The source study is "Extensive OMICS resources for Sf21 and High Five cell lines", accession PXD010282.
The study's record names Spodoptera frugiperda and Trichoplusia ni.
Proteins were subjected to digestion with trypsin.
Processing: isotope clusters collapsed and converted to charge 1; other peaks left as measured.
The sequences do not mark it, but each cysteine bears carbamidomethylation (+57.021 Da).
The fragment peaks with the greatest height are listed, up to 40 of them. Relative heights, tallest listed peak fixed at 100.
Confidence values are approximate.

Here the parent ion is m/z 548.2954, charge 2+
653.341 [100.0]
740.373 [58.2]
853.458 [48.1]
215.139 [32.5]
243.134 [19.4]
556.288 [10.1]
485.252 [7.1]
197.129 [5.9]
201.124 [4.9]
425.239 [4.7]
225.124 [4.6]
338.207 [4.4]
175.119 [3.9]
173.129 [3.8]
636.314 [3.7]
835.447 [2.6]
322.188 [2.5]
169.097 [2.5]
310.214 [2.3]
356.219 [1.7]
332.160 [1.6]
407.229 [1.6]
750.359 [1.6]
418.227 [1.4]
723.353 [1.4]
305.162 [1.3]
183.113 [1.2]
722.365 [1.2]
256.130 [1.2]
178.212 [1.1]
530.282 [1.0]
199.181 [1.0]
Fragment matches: y1 +R 175.119, y2 +F 322.188, y3 +Y 485.252, y4 +A 556.288, y5 +P 653.341, y6 +S 740.373, y7 +L 853.458, b2 +EL 243.134, b3 +L 356.219, y2-NH3 305.162, y5-NH3 636.314, y6-H2O 722.365, y6-NH3 723.353, y7-H2O 835.447, y7-H2O^2 418.227, b2-H2O 225.124, b3-H2O 338.207, b4-H2O 425.239, a2 215.139, internal PA 169.097, internal LS-CO 173.129, internal LS-H2O 183.113, internal LS 201.124, internal SPA 256.130, internal PAY 332.160
Top hit: ELLSPAYFR
Conf.: 99%
Modified residues: none | Theoretical neutral mass: 1094.5760 Da | Mass error: +0.2 ppm | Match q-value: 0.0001 | Species: Trichoplusia ni | Neutral mass: 1094.576 Da | Order taken from the database: E1-L2